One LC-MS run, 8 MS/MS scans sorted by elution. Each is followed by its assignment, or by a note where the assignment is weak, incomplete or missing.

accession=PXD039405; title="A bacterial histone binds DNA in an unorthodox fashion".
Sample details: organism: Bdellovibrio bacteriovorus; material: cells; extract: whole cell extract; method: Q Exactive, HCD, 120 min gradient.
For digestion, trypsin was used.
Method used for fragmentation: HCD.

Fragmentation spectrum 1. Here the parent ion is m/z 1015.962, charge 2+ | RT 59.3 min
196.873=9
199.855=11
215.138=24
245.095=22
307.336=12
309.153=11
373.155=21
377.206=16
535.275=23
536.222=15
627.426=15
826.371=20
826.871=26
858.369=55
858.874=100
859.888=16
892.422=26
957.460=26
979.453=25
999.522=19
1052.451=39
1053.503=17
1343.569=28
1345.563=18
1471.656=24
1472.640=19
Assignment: TLTPM(ox)QYQC(cam)TQQSATEK 0.99
Bonds covered: 8 of 16 | Neutral mass: 2029.909 Da | Residues whose order the peaks leave open: T1-L2, P4-M5, Y7-Q8, T10-Q12, S13-A14, T15-K17
Peaks accounted for:
y3 377.206
y5 535.275
y8 892.422
y9 1052.451
y11 1343.569
y12 1471.656
y14^2+ 858.369
b2 215.138
b8 979.453
y14-CH4SO^2+ 826.371
int PM(ox) 245.095
int PM(ox)Q 373.155
y14-CH4SO^2+ isotope 826.871
y14^2+ isotope 858.874

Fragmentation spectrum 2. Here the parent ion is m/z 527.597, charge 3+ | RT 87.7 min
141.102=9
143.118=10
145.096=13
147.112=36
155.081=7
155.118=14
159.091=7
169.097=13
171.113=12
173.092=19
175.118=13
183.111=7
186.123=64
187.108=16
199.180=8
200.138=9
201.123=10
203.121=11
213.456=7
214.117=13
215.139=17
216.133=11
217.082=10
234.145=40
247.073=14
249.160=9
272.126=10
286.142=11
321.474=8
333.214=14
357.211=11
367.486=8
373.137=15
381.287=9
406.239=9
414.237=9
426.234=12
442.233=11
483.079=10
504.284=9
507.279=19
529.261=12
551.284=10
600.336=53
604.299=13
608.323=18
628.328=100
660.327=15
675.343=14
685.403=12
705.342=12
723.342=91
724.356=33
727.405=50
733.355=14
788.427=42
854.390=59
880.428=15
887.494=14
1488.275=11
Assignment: K(cm)GLDGVVMDTSSVSK 0.75
Neutral mass: 1579.769 Da
Peaks accounted for:
y1 147.112
y2 234.145
y3 333.214
y5 507.279
y6 608.323
y7 723.342
y8 854.390
b3 357.211
b5 529.261
b6 628.328
b7 727.405
y7-H2O 705.342
y13-H2O^2+ 660.327
a2 216.133
a6 600.336
int GL-CO 143.118
int SV-H2O 169.097
int GL 171.113
int SV 187.108
int DT 217.082
int MD 247.073
int DGV 272.126

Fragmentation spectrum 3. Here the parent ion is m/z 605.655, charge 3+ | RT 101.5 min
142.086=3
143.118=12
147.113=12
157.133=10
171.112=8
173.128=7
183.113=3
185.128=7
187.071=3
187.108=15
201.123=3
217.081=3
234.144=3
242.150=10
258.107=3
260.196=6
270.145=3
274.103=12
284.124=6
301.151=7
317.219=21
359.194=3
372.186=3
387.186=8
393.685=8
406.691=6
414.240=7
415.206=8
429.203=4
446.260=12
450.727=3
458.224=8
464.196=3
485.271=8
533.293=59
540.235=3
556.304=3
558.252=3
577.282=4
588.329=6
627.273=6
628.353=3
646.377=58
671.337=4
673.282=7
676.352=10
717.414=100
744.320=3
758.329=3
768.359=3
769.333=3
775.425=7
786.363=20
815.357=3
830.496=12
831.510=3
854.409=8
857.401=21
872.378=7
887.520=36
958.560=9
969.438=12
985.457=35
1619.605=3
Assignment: INK(cm)AADDAAGLAISEGLK 0.70
Neutral mass: 1813.943 Da
Peaks accounted for:
y1 147.113
y2 260.196
y3 317.219
y4 446.260
y5 533.293
y6 646.377
y7 717.414
y8 830.496
y9 887.520
y10 958.560
b4 485.271
b5 556.304
b6 671.337
b7 786.363
b7^2+ 393.685
b8 857.401
b8^2+ 429.203
b10 985.457
b5-NH3^2+ 270.145
b7-H2O 768.359
b7-NH3 769.333
b14-H2O^2+ 676.352
int GL-CO 143.118
int LA-CO 157.133
int GL 171.112
int IS-CO 173.128
int IS-H2O 183.113
int LA 185.128
int AD 187.071
int IS 201.123
int SE 217.081
int AGL 242.150
int AAD 258.107
int SEG 274.103
int NK(cm) 301.151
int NK(cm)A 372.186
int ISEG 387.186

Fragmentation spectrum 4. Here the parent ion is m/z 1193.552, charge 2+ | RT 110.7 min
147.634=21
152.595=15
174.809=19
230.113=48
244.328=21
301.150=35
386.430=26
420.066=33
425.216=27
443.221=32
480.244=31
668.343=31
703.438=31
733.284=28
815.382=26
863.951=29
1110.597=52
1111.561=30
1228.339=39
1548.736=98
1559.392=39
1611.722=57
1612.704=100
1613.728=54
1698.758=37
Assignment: TQAAAATASPM(ox)ETEESLQAAFDK selected as M+2 0.90
Bonds covered: 6 of 22 | Neutral mass: 2385.089 Da (M+2 peak) | Residues whose order the peaks leave open: T1-Q2, A6-A8, P10-A19, A20-K23
Peaks accounted for:
y4 480.244
y14 1611.722
y15 1698.758
b2 230.113
b3 301.150
b5 443.221
b5-H2O 425.216
b8-H2O 668.343

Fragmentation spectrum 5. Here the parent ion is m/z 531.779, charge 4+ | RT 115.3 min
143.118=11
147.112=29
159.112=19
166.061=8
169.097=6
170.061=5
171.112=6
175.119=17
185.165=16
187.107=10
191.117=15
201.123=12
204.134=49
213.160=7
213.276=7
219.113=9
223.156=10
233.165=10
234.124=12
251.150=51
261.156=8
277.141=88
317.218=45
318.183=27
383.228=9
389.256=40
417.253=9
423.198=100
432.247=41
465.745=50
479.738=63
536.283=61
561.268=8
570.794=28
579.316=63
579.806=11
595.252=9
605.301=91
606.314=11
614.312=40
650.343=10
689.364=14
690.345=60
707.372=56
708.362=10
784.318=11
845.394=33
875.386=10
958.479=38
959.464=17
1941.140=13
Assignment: LHLDGHGDILSSAVQFDLGK selected as M+2 0.99
Bonds covered: 11 of 19 | Neutral mass: 2123.087 Da (M+2 peak) | Residues whose order the peaks leave open: L1-H2, L3-G5, H6-D8, L10-S11, S12-V14
Peaks accounted for:
y1 147.112
y2 204.134
y3 317.218
y3^2+ 159.112
y4 432.247
y5 579.316
y6 707.372
b2 251.150
b5 536.283
b8 845.394
b8^2+ 423.198
b9 958.479
b9^2+ 479.738
b11^2+ 579.806
b14^2+ 708.362
y2-NH3 187.107
y6-H2O 689.364
y6-NH3 690.345
b11-H2O^2+ 570.794
b12-H2O^2+ 614.312
a2 223.156
int AV-CO 143.118
int AV 171.112
int LS 201.123

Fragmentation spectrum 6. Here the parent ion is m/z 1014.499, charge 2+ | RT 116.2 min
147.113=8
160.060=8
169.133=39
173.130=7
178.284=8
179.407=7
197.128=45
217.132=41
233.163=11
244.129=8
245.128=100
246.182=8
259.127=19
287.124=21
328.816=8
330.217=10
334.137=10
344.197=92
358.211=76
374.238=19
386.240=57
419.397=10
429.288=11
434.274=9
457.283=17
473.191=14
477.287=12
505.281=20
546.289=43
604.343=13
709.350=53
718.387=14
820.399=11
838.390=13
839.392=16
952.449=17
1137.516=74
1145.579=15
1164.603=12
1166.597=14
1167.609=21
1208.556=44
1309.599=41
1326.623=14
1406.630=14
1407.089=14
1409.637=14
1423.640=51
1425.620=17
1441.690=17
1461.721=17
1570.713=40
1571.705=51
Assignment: VPFIFNTAGQNEYGDQVK selected as M+1 0.99
Bonds covered: 14 of 17 | Neutral mass: 2026.983 Da (M+1 peak) | Residues whose order the peaks leave open: V1-P2, G9-Q10, G14-D15
Peaks accounted for:
y1 147.113
y2 246.182
y3 374.238
y5 546.289
y6 709.350
y7 838.390
y8 952.449
y10 1137.516
y11 1208.556
y12 1309.599
y13 1423.640
y14 1570.713
b2 197.128
b3 344.197
b4 457.283
b5 604.343
b6 718.387
y13-NH3 1406.630
a2 169.133
a4 429.288
int PF-CO 217.132
int PF 245.128
int PFI 358.211
int PFIF 505.281
y7 isotope 839.392
y14 isotope 1571.705

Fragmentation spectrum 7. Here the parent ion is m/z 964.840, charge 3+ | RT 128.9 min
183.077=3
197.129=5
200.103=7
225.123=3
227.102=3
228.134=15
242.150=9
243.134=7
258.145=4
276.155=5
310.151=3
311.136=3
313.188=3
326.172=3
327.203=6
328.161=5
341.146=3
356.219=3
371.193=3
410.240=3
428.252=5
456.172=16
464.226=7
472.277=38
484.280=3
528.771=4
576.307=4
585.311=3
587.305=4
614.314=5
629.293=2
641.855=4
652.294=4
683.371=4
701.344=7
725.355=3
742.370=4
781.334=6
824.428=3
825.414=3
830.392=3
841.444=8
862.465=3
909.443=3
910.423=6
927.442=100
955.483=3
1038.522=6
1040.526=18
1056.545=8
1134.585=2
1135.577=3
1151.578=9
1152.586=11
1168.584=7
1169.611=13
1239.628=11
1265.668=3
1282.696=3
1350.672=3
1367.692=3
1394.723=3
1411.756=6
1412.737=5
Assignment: LNVTGEQVNTILELQAQIPENDPVEK selected as M+1 0.99
Bonds covered: 21 of 25 | Neutral mass: 2891.498 Da (M+1 peak) | Residues whose order the peaks leave open: L1-N2, G5-E6, P23-V24, E25-K26
Peaks accounted for:
y2 276.155
y4 472.277
y5 587.305
y6 701.344
y7 830.392
y8 927.442
y8^2+ 464.226
y9 1040.526
y10 1168.584
y11 1239.628
y12 1367.692
b2 228.134
b3 327.203
b4 428.252
b6 614.314
b7 742.370
b8 841.444
b9 955.483
b10 1056.545
b11 1169.611
b12 1282.696
b13 1411.756
y2-H2O 258.145
y8-H2O 909.443
y8-NH3 910.423
y12-NH3 1350.672
b4-H2O 410.240
b7-NH3 725.355
b8-NH3 824.428
b10-H2O 1038.522
b11-NH3 1152.586
b12-NH3 1265.668
b13-NH3 1394.723
int PV 197.129
int QA 200.103
int LE-H2O 225.123
int PE 227.102
int LQ 242.150
int LE 243.134
int LQA 313.188
int PVE 326.172
int QAQ 328.161
int PEN 341.146
int ILE 356.219
int ELQ 371.193
int PEND 456.172
int LELQ 484.280
int PENDPV 652.294

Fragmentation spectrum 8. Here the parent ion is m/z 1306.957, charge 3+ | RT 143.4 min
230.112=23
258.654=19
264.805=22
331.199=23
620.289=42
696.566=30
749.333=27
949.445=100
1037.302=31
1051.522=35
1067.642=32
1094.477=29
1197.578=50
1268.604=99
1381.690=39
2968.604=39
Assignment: FSGLINTGASYEYGINDQFSIEGALAFTSIESDSSPK selected as M+3 0.55
Neutral mass: 3917.849 Da (M+3 peak)
Peaks accounted for:
y3 331.199
y6 620.289
y7 749.333
y9 949.445
y11 1197.578
y12 1268.604
y13 1381.690
int TGA 230.112